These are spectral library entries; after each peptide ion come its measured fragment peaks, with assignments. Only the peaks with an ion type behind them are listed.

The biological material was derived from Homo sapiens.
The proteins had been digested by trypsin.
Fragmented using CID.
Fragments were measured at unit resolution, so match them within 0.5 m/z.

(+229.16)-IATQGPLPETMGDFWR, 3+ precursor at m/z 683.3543
340.96 88 (y5^2+)
361.19 44 (y2)
399.38 174 (b6^2+)
414.22 36 (b2)
497.24 50 (b3-H2O)
508.16 173 (y3)
515.30 28 (b3)
561.18 151 (y9-NH3^2+ or y9-H2O^2+)
570.07 1000 (y9^2+)
619.62 115 (b10^2+)
623.19 45 (y4)
624.23 23 (y4 isotope)
675.10 192 (y11^2+)
700.25 197 (b5)
701.25 91 (b5 isotope)
703.33 23 (y12^2+)
811.18 65 (y6)
910.39 442 (b7)
1138.37 138 (y9)
Estimated confidence: very strong